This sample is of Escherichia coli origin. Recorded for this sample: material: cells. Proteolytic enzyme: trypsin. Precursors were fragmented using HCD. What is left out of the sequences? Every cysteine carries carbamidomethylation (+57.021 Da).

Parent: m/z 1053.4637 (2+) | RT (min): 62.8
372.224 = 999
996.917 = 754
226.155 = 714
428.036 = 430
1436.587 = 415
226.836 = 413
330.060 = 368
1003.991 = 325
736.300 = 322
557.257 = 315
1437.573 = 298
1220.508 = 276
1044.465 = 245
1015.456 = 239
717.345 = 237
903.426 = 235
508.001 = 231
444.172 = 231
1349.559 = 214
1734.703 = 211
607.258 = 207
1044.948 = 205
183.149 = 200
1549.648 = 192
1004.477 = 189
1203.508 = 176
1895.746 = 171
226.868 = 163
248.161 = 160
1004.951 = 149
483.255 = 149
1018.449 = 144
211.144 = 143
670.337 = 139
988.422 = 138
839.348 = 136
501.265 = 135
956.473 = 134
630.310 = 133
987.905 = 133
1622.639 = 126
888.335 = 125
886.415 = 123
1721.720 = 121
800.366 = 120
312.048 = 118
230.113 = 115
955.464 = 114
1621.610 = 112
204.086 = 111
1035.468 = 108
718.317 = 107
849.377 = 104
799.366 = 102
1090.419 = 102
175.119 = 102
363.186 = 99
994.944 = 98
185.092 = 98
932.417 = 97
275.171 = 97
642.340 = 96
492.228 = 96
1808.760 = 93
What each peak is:
ion	m/z
y2	275.17
y3	372.22
y4	501.27
y5	630.31
y6	717.35
y7	903.43
y8	1018.45
y10	1220.51
y11	1349.56
y12	1436.59
y13	1549.65
y15	1721.72
y16	1808.76
y17	1895.75
y18++	996.92
b2	211.14
b6	557.26
b7	670.34
b9	886.42
b12	1203.51
b16	1734.70
y4-H2O	483.26
y18-H2O++	987.91
y18-NH3++	988.42
a2	183.15
precursor-H2O++	1044.47
precursor-NH3++	1044.95
internal-PS	185.09
internal-PK	226.16
internal-PSSGD	444.17
Potential peptides:
1. IPSSGDLSESDDWSEEPKQ (confident)
Mods: none
Formula: C88H132N22O38
Calculated mass: 2104.9073 Da
Precursor mass error: +2.6 ppm
Share of listed intensity explained: 56%
Bond coverage: 15 of 18
Residues whose order the peaks leave open: G5-D6, S10-D11, K18-Q19